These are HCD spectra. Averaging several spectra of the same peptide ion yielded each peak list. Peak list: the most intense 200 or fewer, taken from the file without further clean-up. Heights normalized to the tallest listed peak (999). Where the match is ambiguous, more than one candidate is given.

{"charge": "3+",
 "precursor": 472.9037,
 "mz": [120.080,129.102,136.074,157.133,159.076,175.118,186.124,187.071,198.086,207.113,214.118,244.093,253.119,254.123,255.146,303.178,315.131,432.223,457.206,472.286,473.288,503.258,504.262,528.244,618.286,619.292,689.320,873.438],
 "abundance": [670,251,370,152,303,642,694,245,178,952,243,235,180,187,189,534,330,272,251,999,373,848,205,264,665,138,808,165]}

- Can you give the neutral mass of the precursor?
  Neutral mass = 3 × (m/z − 1.00728) = 1415.689 Da.

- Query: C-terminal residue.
  R = arginine.

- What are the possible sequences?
  1. AELETAIADAEQR	0.99

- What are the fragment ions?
  y1	175.12
y2	303.18
y3	432.22
y4	503.26
y5	618.29
y6	689.32
y8	873.44
int(AD-CO)	159.08
int(AD)	187.07
y4 iso1	504.26
y5 iso1	619.29

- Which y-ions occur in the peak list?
  y1, y2, y3, y4, y5, y6 and y8.

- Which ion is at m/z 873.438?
  The ion y8 accounts for m/z 873.438: the last 8 residues (AIADAEQR), charge 1+.